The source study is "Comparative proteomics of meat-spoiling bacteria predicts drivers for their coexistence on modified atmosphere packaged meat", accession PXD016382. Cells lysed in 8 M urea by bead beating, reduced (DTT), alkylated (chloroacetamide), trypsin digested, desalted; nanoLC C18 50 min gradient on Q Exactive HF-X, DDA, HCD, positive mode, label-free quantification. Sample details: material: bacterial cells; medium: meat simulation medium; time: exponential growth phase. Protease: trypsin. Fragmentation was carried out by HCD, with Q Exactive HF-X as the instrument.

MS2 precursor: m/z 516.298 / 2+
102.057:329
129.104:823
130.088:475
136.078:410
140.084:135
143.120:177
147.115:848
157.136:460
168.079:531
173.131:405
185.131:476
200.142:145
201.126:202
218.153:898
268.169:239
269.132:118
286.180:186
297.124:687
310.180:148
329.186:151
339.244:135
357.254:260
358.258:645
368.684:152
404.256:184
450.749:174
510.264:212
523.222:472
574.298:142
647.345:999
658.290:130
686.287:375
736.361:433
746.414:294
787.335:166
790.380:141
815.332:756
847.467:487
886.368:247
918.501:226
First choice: IATVGADGTVK 0.99
Chemical formula: C44H78N12O16
Bond coverage: 6 of 10
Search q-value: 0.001
Measured neutral mass: 1030.581 Da
Labelled peaks: 129.104 is y1-H2O | 130.088 is y1-NH3 | 147.115 is y1 | 157.136 is a2 | 185.131 is b2 | 268.169 is b3-H2O | 286.180 is b3 | 329.186 is internal ATVG | 404.256 is y4 | 450.749 is y10-H2O++ | 647.345 is y7 | 746.414 is y8 | 847.467 is y9 | 918.501 is y10